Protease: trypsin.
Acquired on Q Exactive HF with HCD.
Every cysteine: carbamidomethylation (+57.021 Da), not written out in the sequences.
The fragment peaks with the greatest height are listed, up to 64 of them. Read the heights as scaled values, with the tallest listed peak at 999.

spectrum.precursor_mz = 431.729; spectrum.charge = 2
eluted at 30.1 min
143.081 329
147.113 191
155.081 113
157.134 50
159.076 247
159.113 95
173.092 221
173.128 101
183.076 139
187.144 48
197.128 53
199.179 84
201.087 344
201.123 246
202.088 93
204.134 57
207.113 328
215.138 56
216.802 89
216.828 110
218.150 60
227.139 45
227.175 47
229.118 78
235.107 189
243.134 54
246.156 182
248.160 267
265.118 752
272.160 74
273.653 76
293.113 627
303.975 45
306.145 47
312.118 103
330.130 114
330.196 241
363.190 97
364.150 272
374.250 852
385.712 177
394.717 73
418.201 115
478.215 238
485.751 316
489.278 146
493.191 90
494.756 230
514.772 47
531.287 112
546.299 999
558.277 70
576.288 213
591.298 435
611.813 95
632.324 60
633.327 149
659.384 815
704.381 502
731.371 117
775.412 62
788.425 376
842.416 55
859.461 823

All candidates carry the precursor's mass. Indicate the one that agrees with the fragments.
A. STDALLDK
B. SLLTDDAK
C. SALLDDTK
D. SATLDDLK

C: SALLDDTK.

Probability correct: 99%
Identified fragments:
- y6+, 704.38
- y5+, 591.30
- y2+, 248.16
- b2+, 159.08
- y4+, 478.22
- y1+, 147.11
- y3+, 363.19
- b3+, 272.16
- y7+, 775.41
Another precursor seems to contribute: AAYEAELGDARK/3 at m/z 431.89, with b2+ 143.08, b3+ 306.15, y3+ 374.25, y4+ 489.28, y5+ 546.30, y6+ 659.38, y7+ 788.43, y8+ 859.46